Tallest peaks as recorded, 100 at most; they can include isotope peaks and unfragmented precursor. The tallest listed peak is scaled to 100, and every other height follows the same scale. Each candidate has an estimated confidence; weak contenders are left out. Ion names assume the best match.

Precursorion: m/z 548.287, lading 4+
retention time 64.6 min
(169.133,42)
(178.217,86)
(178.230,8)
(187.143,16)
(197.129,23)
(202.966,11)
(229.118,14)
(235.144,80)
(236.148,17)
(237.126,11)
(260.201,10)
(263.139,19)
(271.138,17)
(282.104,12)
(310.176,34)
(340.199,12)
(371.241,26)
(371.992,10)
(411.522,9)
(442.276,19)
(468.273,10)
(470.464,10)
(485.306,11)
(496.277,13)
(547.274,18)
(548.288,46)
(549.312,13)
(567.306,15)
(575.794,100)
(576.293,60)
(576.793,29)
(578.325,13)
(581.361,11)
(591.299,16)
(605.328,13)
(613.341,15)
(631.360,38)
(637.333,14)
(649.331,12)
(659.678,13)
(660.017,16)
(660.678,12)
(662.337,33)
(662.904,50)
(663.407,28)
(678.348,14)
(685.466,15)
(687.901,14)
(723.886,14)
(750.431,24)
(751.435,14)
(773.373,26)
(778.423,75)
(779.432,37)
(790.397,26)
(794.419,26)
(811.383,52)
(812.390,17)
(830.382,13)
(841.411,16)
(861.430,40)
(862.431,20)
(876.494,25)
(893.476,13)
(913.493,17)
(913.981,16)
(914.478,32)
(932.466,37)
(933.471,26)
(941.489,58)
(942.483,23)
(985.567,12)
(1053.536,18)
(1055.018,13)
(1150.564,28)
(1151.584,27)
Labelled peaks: {"575.794": "y9++", "235.144": "a2", "576.293": "y9++ M+1", "811.383": "y7", "548.288": "p++++", "932.466": "b15-NH3++", "310.176": "y2", "914.478": "y14++ M+1", "576.793": "y9++ M+2", "1150.564": "y9", "371.241": "int TIR", "263.139": "b2", "1053.536": "y8", "812.390": "y7 M+1", "236.148": "a2 M+1", "913.981": "y14++", "567.306": "y5", "678.348": "y6-H2O", "893.476": "b7", "496.277": "y4", "649.331": "y10++"}
ID: VYTIRPYFPK(gg)DEASVYK
Conf.: 99%
Modifications: a diglycine remnant of ubiquitin on K10 | Formula: C103H152N24O29 | Monoisotopic mass: 2189.1157 Da | Intensity explained: 36% | Bonds covered: 9 of 16 | Protein's organism: Homo sapiens | Residues the ladder does not order: V1-Y2, I4-Y7, D11-E12, S14-V15, Y16-K17

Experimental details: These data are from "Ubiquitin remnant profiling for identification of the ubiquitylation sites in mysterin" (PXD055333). The sample under study is from Homo sapiens. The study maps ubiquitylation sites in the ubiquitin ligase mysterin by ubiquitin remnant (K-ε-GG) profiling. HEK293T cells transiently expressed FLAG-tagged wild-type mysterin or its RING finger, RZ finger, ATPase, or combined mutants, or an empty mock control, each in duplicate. The sample: strain: HEK293T; material: cells; genotype: mysterin RING finger and RZ finger mutant (H4014N/H4509A) overexpression; extract: K-ε-GG ubiquitin remnant peptide enrichment. The peptides result from digestion with trypsin. Spectra from Orbitrap Fusion Lumos, fragmentation method HCD.